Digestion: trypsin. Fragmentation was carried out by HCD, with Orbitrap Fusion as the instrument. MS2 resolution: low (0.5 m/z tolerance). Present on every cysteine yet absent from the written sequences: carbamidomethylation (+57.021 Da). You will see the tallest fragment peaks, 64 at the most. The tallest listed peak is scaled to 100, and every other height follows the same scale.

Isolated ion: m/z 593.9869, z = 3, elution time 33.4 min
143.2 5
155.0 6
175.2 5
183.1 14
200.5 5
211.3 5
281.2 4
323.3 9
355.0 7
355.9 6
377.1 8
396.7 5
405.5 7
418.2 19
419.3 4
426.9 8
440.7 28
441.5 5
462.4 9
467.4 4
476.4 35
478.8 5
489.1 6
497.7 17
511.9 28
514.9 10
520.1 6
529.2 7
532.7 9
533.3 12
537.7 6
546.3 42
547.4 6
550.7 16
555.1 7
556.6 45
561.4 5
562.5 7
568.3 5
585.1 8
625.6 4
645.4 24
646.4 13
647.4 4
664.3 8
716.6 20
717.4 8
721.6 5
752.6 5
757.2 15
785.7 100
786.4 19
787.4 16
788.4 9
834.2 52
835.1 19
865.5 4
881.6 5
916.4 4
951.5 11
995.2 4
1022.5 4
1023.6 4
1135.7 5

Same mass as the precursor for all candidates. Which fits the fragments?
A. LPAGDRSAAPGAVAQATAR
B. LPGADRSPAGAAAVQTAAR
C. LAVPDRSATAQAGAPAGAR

B: LPGADRSPAGAAAVQTAAR. Matched b and y ions stand at 13 for A, 18 for B and 3 for C.

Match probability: 99%
Peaks accounted for:
175.2: y1
183.1: a2
211.3: b2
323.3: y6²⁺
418.2: y4
419.3: y4+i
497.7: b11²⁺
532.7: b12²⁺
546.3: y5
547.4: y5+i
556.6: y18³⁺
568.3: b13²⁺
645.4: y6
646.4: y6+i
716.6: y7
717.4: y7+i
721.6: y15²⁺
757.2: y16²⁺
785.7: y17²⁺
834.2: y18²⁺
865.5: b9
1135.7: b13